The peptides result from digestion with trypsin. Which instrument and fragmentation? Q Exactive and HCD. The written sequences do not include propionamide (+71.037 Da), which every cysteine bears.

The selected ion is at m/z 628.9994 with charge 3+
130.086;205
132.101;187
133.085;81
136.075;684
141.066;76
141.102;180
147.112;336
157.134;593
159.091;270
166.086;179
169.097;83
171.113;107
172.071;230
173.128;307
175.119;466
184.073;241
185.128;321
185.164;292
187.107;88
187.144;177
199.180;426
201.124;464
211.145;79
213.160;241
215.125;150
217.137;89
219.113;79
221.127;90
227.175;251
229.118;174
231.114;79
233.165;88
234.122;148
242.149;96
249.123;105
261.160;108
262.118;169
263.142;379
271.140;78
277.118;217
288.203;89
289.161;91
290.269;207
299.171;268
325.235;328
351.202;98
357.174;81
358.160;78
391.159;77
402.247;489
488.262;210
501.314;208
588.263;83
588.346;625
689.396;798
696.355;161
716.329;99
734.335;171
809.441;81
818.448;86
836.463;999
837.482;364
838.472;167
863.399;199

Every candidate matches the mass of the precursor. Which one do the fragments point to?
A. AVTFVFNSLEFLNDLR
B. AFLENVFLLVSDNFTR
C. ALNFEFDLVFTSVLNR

Option C, ALNFEFDLVFTSVLNR. The b and y ions that match come to 3 for A, 2 for B and 9 for C.

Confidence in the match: firm, 99%
Identified fragments:
m/z 836.463: y7
m/z 689.396: y6
m/z 588.346: y5
m/z 157.134: a2
m/z 402.247: y3
m/z 175.119: y1
m/z 185.128: b2
m/z 299.171: b3
m/z 501.314: y4
m/z 289.161: y2
m/z 818.448: y7-H2O
m/z 391.159: int NFE